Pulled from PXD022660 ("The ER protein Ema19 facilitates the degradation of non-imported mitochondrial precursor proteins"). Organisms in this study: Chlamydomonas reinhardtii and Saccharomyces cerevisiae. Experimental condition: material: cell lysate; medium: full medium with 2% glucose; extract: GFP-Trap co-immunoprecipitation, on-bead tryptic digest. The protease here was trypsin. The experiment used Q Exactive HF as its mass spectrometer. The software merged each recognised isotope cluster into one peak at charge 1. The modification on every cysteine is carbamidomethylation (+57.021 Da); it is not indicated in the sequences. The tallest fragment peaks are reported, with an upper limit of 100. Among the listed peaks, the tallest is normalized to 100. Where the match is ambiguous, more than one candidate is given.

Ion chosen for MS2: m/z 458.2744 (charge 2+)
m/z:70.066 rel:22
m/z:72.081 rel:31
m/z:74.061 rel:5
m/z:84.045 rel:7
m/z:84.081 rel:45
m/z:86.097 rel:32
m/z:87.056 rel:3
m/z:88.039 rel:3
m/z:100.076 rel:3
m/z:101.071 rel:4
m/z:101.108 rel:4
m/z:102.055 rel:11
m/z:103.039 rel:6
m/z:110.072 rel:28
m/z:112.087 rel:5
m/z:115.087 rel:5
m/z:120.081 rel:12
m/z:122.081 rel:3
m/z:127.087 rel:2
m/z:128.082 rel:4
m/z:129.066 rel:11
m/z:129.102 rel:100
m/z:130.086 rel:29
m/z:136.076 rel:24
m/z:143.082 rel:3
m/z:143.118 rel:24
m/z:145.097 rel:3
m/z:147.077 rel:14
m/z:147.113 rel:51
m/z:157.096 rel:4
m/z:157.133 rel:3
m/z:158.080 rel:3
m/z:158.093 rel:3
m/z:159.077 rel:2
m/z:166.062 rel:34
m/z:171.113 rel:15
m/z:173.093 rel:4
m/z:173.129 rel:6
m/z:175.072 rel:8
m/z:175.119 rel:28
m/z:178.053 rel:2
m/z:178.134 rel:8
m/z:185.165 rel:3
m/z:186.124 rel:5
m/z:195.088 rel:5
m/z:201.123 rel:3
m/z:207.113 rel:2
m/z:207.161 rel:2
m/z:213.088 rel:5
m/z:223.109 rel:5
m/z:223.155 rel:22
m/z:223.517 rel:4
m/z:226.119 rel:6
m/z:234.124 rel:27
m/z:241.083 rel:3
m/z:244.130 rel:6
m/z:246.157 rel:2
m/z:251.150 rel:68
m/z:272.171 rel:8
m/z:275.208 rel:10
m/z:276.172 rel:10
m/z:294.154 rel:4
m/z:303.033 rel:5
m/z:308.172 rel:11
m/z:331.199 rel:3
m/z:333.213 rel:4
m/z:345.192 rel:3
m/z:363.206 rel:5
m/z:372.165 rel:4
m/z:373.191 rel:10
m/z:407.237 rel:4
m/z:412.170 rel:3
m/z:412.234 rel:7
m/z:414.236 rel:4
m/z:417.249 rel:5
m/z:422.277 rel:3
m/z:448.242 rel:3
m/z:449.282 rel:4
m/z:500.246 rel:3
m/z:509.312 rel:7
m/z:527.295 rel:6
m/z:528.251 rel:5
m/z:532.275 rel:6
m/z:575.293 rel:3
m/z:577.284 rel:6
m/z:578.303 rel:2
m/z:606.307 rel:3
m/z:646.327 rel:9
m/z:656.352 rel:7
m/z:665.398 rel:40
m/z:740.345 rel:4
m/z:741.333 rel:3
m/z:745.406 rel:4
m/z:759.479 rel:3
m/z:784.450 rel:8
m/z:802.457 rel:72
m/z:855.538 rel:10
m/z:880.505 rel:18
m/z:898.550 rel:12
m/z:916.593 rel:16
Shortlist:
  LHGVSFKK 99%
Modifications: none
Calculated mass: 914.5338 Da
Precursor mass error: +0.5 ppm
Intensity explained: 53%
Bonds covered: 7 of 7
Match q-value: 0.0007
Fragment annotation:
147.113,y1 +K
275.208,y2 +K
422.277,y3 +F
509.312,y4 +S
665.398,y6 +GV
802.457,y7 +H
251.150,b2 +LH
308.172,b3 +G
407.237,b4 +V
129.102,y1-H2O
130.086,y1-NH3
784.450,y7-H2O
223.155,a2
226.119,int GVS-H2O
244.130,int GVS
294.154,int HGV
345.192,int SFK-H2O
363.206,int SFK
72.081,V immonium
84.081,K-NH3 immonium
86.097,L/I immonium
101.108,K immonium
110.072,H immonium
120.081,F immonium